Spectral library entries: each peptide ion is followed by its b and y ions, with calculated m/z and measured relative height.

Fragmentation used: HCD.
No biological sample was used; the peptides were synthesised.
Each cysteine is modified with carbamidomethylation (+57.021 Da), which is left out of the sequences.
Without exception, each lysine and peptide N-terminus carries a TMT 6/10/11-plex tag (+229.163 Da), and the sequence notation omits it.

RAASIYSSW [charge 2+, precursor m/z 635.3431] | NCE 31
(205.097, 100.0) y(1);(292.129, 87.0) y(2);(308.192, 14.0) b(4)++;
(364.734, 26.0) b(5)++;(379.161, 9.0) y(3);(386.271, 11.0) b(1);
(446.266, 64.0) b(6)++;(457.308, 2.0) b(2);(489.782, 94.0) b(7)++;
(528.346, 6.0) b(3);(533.298, 78.0) b(8)++;(542.225, 5.0) y(4);
(615.378, 19.0) b(4);(728.462, 60.0) b(5);(891.525, 72.0) b(6);
(978.557, 62.0) b(7);(1065.589, 53.0) b(8)

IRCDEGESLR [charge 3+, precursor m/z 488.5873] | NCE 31
(175.119, 49.0) y(1);(250.181, 12.0) b(2)++;(288.203, 4.0) y(2);
(330.197, 4.0) b(3)++;(343.254, 6.0) b(1);(375.235, 26.0) y(3);
(387.710, 100.0) b(4)++;(452.231, 17.0) b(5)++;(480.742, 5.0) b(6)++;
(499.355, 2.0) b(2);(504.278, 6.0) y(4);(545.263, 30.0) b(7)++;
(561.299, 32.0) y(5);(588.779, 43.0) b(8)++;(645.321, 18.0) b(9)++;
(690.342, 33.0) y(6);(805.369, 5.0) y(7);(965.399, 4.0) y(8);
(1176.552, 3.0) b(8)

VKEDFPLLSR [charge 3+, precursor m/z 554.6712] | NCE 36
(175.119, 24.0) y(1);(262.151, 2.0) y(2);(293.190, 2.0) y(5)++;
(329.239, 6.0) b(1);(343.752, 4.0) b(2)++;(375.235, 3.0) y(3);
(408.273, 7.0) b(3)++;(465.787, 100.0) b(4)++;(488.319, 3.0) y(4);
(539.321, 39.0) b(5)++;(585.372, 15.0) y(5);(587.847, 17.0) b(6)++;
(644.389, 40.0) b(7)++;(667.388, 13.0) y(9)++;(700.931, 10.0) b(8)++;
(732.440, 50.0) y(6);(744.447, 14.0) b(9)++;(847.467, 5.0) y(7);
(930.566, 3.0) b(4);(976.510, 4.0) y(8);(1077.635, 2.0) b(5);
(1287.771, 1.0) b(7);(1333.768, 2.0) y(9)

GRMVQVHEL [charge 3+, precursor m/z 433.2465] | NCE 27
(132.102, 6.0) y(1);(222.150, 2.0) b(2)++;(261.145, 3.0) y(2);
(337.204, 36.0) b(4)++;(398.203, 4.0) y(3);(401.234, 12.0) b(5)++;
(450.768, 42.0) b(6)++;(519.297, 100.0) b(7)++;(583.819, 18.0) b(8)++;
(801.460, 2.0) b(5);(900.529, 6.0) b(6)

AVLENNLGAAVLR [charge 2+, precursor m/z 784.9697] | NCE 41
(175.119, 70.0) y(1);(288.203, 10.0) y(2);(301.207, 100.0) b(1);
(387.271, 6.0) y(3);(400.276, 67.0) b(2);(458.309, 7.0) y(4);
(513.360, 40.0) b(3);(529.346, 5.0) y(5);(586.367, 14.0) y(6);
(642.402, 31.0) b(4);(699.451, 9.0) y(7);(756.445, 24.0) b(5);
(813.494, 7.0) y(8);(870.488, 36.0) b(6);(927.537, 19.0) y(9);
(983.572, 5.0) b(7);(1040.594, 8.0) b(8);(1056.580, 12.0) y(10);
(1111.631, 6.0) b(9);(1169.664, 15.0) y(11);(1182.668, 4.0) b(10);
(1268.732, 11.0) y(12)

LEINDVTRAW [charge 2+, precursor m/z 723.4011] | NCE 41
(205.097, 10.0) y(1);(276.134, 6.0) y(2);(343.254, 26.0) b(1);
(432.235, 6.0) y(3);(472.297, 51.0) b(2);(533.283, 6.0) y(4);
(585.381, 17.0) b(3);(585.838, 8.0) b(8)++;(632.352, 50.0) y(5);
(699.424, 16.0) b(4);(747.378, 5.0) y(6);(814.451, 100.0) b(5);
(861.421, 9.0) y(7);(913.519, 16.0) b(6);(974.505, 16.0) y(8);
(1014.567, 10.0) b(7);(1103.548, 19.0) y(9)

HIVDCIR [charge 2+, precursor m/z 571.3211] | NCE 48
(175.119, 75.0) y(1);(288.203, 11.0) y(2);(347.708, 9.0) b(4)++;
(367.229, 100.0) b(1);(448.234, 72.0) y(3);(480.313, 43.0) b(2);
(563.261, 6.0) y(4);(579.382, 9.0) b(3);(662.329, 11.0) y(5);
(694.409, 30.0) b(4);(775.413, 14.0) y(6);(854.439, 3.0) b(5)

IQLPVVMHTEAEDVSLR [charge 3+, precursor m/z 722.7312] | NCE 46
(175.119, 40.0) y(1);(288.203, 5.0) y(2);(343.254, 40.0) b(1);
(375.235, 4.0) y(3);(471.313, 100.0) b(2);(474.303, 34.0) y(4);
(584.397, 99.0) b(3);(681.450, 12.0) b(4);(718.373, 3.0) y(6);
(780.518, 38.0) b(5);(789.410, 10.0) y(7);(879.586, 16.0) b(6);
(918.453, 7.0) y(8);(1010.627, 4.0) b(7);(1019.500, 13.0) y(9);
(1156.559, 5.0) y(10);(1287.600, 4.0) y(11)

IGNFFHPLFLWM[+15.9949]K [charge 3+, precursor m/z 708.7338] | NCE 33
(343.254, 3.0) b(1);(355.199, 6.0) y(3)++;(376.276, 20.0) y(1);
(411.741, 1.0) y(4)++;(473.261, 72.0) b(6)++;(485.275, 3.0) y(5)++;
(514.319, 6.0) b(3);(521.787, 18.0) b(7)++;(523.311, 22.0) y(2);
(578.329, 45.0) b(8)++;(590.344, 26.0) y(7)++;(651.863, 43.0) b(9)++;
(658.873, 3.0) y(8)++;(661.387, 21.0) b(4);(708.406, 26.0) b(10)++;
(709.390, 100.0) y(3);(801.445, 3.0) b(11)++;(808.456, 47.0) b(5);
(822.474, 13.0) y(4);(874.963, 1.0) b(12)++;(945.514, 33.0) b(6);
(969.543, 12.0) y(5);(1082.627, 3.0) y(6);(1179.680, 10.0) y(7)

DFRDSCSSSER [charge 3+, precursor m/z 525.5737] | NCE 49
(175.119, 100.0) y(1);(324.687, 8.0) b(3)++;(345.197, 86.0) b(1);
(363.148, 1.0) y(6)++;(382.200, 21.0) b(4)++;(391.194, 15.0) y(3);
(425.716, 8.0) b(5)++;(478.226, 26.0) y(4);(492.266, 21.0) b(2);
(505.732, 6.0) b(6)++;(542.228, 2.0) y(9)++;(549.248, 7.0) b(7)++;
(565.258, 36.0) y(5);(592.764, 4.0) b(8)++;(615.762, 34.0) y(10)++;
(636.280, 3.0) b(9)++;(648.367, 2.0) b(3);(700.801, 3.0) b(10)++;
(725.288, 17.0) y(6);(812.320, 25.0) y(7);(927.347, 14.0) y(8)